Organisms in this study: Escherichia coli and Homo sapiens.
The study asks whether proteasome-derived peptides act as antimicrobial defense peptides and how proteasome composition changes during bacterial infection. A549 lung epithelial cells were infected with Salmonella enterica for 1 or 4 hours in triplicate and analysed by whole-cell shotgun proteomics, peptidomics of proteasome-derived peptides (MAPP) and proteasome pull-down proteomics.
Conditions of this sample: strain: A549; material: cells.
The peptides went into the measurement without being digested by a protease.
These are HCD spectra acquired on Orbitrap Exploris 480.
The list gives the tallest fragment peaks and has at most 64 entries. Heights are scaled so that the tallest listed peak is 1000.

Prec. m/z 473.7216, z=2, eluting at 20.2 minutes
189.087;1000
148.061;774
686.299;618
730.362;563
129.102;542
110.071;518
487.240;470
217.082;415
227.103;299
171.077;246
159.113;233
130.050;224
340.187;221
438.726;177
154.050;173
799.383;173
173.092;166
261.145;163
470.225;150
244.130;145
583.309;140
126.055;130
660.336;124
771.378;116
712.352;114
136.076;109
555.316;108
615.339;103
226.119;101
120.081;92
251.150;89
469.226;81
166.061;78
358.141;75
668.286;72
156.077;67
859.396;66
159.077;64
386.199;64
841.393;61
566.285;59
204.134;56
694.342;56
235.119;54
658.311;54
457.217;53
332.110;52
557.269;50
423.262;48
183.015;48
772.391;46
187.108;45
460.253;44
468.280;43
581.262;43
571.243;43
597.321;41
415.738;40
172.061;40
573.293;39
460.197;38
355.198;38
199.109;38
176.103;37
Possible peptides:
  SEDKPEIE [almost certain]
Precursor mass error: -0.5 ppm
Share of listed intensity explained: 57%
Protein: Heat shock protein HSP 90-alpha (HSP90AA1, P07900)
Position in protein: 252-259
Protein's organism: Homo sapiens
Measured neutral mass: 945.429 Da
Residues whose order the peaks leave open: S1-E2, P5-E6
Fragment ions: 189.087 [a2] | 148.061 [y1] | 686.299 [b6] | 730.362 [y6] | 487.240 [y4] | 217.082 [b2] | 227.103 [internal PE] | 130.050 [y1-H2O] | 340.187 [internal PEI] | 799.383 [b7] | 261.145 [y2] | 470.225 [internal EDKP] | 244.130 [internal DK] | 712.352 [y6-H2O] | 615.339 [y5] | 469.226 [y4-H2O] | 668.286 [b6-H2O] | 841.393 [y7-H2O] | 332.110 [b3] | 468.280 [internal KPEI] | 597.321 [y5-H2O] | 355.198 [internal KPE] | 199.109 [internal PE-CO]